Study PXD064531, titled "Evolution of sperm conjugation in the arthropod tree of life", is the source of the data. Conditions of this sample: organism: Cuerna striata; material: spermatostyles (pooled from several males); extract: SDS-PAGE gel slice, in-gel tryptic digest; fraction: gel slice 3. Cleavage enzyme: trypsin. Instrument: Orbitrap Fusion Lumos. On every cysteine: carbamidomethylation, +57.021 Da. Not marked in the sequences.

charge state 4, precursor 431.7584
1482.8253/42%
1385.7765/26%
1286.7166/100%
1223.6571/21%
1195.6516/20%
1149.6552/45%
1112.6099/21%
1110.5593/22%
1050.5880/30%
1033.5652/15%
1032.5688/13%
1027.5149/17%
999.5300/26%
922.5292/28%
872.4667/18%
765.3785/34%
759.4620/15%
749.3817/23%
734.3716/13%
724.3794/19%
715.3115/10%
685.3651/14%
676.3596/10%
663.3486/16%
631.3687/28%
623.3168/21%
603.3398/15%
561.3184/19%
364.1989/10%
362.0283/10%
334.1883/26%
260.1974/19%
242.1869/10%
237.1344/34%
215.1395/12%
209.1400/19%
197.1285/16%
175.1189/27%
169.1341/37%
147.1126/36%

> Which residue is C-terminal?
K, lysine.

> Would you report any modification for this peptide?
No, nothing to report.

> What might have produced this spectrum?
LKPVHVQYKEELLK
Assignment confidence: confident, 99%

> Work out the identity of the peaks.
y10	1286.7166
y9	1149.6552
y12	1482.8253
internal-PV-CO	169.1341
y1	147.1126
internal-VH	237.1344
y8	1050.5880
y5	631.3687
y7	922.5292
internal-PVH	334.1883
y11	1385.7765
y2	260.1974
internal-PVHVQ	561.3184
internal-PVHVQY	724.3794
internal-VH-CO	209.1400
internal-PV	197.1285
y8-NH3	1033.5652
b10-NH3++	603.3398
y6	759.4620
y8-H2O	1032.5688
b2	242.1869

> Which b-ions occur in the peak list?
b2.